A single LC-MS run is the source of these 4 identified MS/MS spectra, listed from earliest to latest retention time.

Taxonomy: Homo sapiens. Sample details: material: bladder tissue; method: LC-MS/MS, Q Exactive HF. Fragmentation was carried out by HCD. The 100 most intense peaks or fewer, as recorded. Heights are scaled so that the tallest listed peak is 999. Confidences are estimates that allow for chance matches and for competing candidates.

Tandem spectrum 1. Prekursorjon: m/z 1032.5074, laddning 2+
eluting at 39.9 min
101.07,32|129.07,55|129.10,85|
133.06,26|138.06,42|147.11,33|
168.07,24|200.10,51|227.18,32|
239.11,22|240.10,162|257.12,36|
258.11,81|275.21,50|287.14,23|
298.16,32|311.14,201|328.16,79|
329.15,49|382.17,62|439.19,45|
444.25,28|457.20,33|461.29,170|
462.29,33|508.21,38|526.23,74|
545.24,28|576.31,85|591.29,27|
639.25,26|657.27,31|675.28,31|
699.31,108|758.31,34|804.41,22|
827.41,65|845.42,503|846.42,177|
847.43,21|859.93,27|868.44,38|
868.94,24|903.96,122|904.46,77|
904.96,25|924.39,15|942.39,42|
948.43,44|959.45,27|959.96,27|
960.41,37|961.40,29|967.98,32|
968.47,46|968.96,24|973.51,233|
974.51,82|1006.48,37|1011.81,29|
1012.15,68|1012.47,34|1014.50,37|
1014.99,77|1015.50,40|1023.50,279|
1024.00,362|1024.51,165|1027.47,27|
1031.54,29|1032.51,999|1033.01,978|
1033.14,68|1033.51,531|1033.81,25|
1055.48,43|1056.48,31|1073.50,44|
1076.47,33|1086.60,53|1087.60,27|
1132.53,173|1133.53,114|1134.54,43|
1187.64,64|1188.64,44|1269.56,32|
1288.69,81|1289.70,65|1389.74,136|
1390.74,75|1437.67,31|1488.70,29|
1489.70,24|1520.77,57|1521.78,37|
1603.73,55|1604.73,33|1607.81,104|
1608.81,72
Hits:
- Q[+0.9840]QAQSMTTTIKPGDDWKK (confidence 0.95)
Monoisotopic mass: 2062.9994 Da | Protein match: Probable ATP-dependent RNA helicase DDX6 (DDX6, P26196) | Taxon: Homo sapiens
Peak annotations:
ion	m/z
immonium Q	101.07
y1-H2O	129.10
y1	147.11
internal QA	200.10
b2-H2O	240.10
b2	258.11
y2	275.21
internal AQS	287.14
b3-H2O	311.14
internal QAQ	328.16
b3	329.15
b4-H2O	439.19
b4	457.20
y3	461.29
y3 isotope	462.29
b5-H2O	526.23
internal DDWK	545.24
y4	576.31
b6-H2O	657.27
b6	675.28
internal PGDDWK	699.31
b7-H2O	758.31
y14++	804.41
y7-H2O	827.41
y7	845.42
y7 isotope	846.42
y7 2nd isotope	847.43
y15-NH3++	859.93
y15++	868.44
y15++ isotope	868.94
y16++	903.96
y16++ isotope	904.46
y16++ 2nd isotope	904.96
b17++	959.45
b17++ isotope	959.96
b9-H2O	960.41
y17++	967.98
y8	973.51
y8 isotope	974.51
parent-H2O++	1023.50
parent-H2O++ isotope	1024.00
parent-H2O++ 2nd isotope	1024.51
parent++	1032.51
parent++ isotope	1033.01
parent++ 2nd isotope	1033.51
b10-H2O	1073.50
y9	1086.60
y9 isotope	1087.60
y10	1187.64
y10 isotope	1188.64
y11	1288.69
y11 isotope	1289.70
y12	1389.74
y12 isotope	1390.74
b14	1488.70
b14 isotope	1489.70
y13	1520.77
y13 isotope	1521.78
b15	1603.73
b15 isotope	1604.73
y14	1607.81
y14 isotope	1608.81

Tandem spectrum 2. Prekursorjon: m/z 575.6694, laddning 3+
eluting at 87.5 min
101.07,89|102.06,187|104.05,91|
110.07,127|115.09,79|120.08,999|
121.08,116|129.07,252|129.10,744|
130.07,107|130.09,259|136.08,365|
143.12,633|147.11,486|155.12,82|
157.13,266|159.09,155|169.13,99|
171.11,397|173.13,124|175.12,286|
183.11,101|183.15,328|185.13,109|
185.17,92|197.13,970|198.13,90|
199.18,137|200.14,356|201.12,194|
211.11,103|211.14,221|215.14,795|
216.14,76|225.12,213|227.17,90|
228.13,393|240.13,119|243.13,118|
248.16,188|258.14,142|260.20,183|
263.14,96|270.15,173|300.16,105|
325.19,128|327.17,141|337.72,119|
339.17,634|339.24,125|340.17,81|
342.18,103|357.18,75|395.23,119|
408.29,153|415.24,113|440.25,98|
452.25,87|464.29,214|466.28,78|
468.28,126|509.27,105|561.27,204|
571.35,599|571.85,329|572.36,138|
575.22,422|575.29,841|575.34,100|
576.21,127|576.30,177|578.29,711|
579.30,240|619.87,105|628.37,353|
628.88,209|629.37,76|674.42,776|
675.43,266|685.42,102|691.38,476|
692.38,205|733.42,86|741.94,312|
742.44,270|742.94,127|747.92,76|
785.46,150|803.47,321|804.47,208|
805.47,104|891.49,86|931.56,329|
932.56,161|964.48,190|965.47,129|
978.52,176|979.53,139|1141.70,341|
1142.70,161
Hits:
- Q[+0.9840]INLNPLKEPLGFIK (confidence 0.98)
Monoisotopic mass: 1723.9873 Da | Protein match: Synaptophysin-like protein 1 (SYPL1, Q16563) | Taxon: Homo sapiens
Peak annotations:
ion	m/z
a1	102.06
immonium F	120.08
immonium F isotope	121.08
y1-H2O	129.10
y1-NH3	130.09
y1	147.11
a2	215.14
a2 isotope	216.14
b2-H2O	225.12
b2	243.13
y2	260.20
internal LNP	325.19
y6++	337.72
b3-H2O	339.17
internal PLK	339.24
b3-H2O isotope	340.17
internal NLN	342.18
b3	357.18
internal PLGF	415.24
b4-H2O	452.25
y4	464.29
y8++	466.28
internal PLKE	468.28
y10++	571.35
y10++ isotope	571.85
y10++ 2nd isotope	572.36
y11-NH3++	619.87
y11++	628.37
y11++ isotope	628.88
y6	674.42
y6 isotope	675.43
y13++	741.94
y13++ isotope	742.44
y13++ 2nd isotope	742.94
y7-H2O	785.46
y7	803.47
y7 isotope	804.47
y7 2nd isotope	805.47
y8	931.56
y8 isotope	932.56
y10	1141.70
y10 isotope	1142.70

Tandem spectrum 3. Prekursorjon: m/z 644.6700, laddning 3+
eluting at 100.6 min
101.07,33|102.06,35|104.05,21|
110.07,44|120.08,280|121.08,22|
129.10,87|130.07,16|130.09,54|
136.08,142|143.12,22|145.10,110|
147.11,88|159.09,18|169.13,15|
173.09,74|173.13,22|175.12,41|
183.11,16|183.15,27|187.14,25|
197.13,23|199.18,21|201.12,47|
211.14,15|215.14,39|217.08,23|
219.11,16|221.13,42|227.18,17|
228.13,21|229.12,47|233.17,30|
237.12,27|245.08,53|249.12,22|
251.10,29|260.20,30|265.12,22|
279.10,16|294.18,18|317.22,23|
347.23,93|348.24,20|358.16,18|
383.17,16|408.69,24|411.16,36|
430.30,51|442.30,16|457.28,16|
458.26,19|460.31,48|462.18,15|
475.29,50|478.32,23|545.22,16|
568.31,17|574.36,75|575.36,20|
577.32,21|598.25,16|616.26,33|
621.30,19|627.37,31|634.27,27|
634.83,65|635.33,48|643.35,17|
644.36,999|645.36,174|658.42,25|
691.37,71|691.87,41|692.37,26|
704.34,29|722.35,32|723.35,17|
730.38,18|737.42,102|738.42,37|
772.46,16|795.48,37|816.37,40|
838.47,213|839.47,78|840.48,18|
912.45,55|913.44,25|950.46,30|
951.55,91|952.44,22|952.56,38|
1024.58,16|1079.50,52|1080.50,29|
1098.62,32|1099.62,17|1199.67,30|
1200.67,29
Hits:
- TASTSDAVTFITYVQSLK (confidence 0.99)
Monoisotopic mass: 1930.9888 Da | Protein match: Cytoplasmic dynein 1 heavy chain 1 (DYNC1H1, Q14204) | Taxon: Homo sapiens
Peak annotations:
ion	m/z
immonium Q	101.07
immonium F	120.08
immonium F isotope	121.08
y1-H2O	129.10
y1-NH3	130.09
immonium Y	136.08
a2	145.10
y1	147.11
b2	173.09
internal VT-CO	173.13
internal VT-H2O	183.11
internal IT-CO	187.14
internal IT-H2O	197.13
internal VT	201.12
internal IT	215.14
internal TF-CO	221.13
internal VQ	228.13
internal TY-CO	237.12
internal TF	249.12
y2	260.20
internal TY	265.12
y3	347.23
y3 isotope	348.24
y4-H2O	457.28
y4-NH3	458.26
y4	475.29
b6-H2O	545.22
y5	574.36
y5 isotope	575.36
b7-H2O	616.26
b7	634.27
y6	737.42
y6 isotope	738.42
b9-H2O	816.37
y7	838.47
y7 isotope	839.47
y7 2nd isotope	840.48
y8	951.55
y8 isotope	952.56
y9	1098.62
y9 isotope	1099.62
y10	1199.67
y10 isotope	1200.67

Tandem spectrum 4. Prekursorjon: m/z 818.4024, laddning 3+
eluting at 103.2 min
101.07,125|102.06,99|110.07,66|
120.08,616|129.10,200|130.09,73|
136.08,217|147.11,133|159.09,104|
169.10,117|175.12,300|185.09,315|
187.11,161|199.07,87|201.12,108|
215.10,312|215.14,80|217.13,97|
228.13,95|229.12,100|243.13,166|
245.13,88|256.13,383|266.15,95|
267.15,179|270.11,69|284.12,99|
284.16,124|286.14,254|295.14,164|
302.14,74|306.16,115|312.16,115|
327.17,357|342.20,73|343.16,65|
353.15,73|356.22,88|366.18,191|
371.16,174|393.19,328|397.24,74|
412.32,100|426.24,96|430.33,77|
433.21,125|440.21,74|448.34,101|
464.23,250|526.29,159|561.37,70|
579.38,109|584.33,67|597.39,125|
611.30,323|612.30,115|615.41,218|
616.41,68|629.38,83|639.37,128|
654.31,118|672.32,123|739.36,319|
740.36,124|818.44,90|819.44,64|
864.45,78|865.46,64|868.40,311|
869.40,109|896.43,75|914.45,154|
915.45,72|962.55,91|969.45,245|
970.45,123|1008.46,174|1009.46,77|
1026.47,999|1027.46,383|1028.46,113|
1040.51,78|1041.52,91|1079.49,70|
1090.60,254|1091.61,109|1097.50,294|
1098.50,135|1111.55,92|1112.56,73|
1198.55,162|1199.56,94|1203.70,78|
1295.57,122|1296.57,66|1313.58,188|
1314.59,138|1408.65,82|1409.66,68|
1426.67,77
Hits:
- VDSSPSVLEILDTAGTEQFASMR (confidence 0.99)
Monoisotopic mass: 2452.1792 Da
Peak annotations:
ion	m/z
immonium Q	101.07
immonium E	102.06
immonium F	120.08
y1	175.12
internal SP	185.09
a2	187.11
internal LD-CO	201.12
b2	215.10
internal LE-CO	215.14
internal LD	229.12
internal LE	243.13
internal PSV-H2O	266.15
b3-H2O	284.12
internal PSV	284.16
b3	302.14
y2	306.16
internal VLE	342.20
internal LEI	356.22
b4-H2O	371.16
y3	393.19
internal PSVL	397.24
y4	464.23
internal PSVLE	526.29
y5	611.30
y5 isotope	612.30
internal PSVLEI	639.37
b7-H2O	654.31
b7	672.32
y6	739.36
y6 isotope	740.36
y7	868.40
y7 isotope	869.40
b9-H2O	896.43
b9	914.45
b9 isotope	915.45
y8	969.45
y8 isotope	970.45
y9-H2O	1008.46
y9-H2O isotope	1009.46
y9	1026.47
y10-H2O	1079.49
y10	1097.50
y10 isotope	1098.50
y11	1198.55
y11 isotope	1199.56
y12-H2O	1295.57
y12-H2O isotope	1296.57
y12	1313.58
y12 isotope	1314.59
y13-H2O	1408.65
y13-H2O isotope	1409.66
y13	1426.67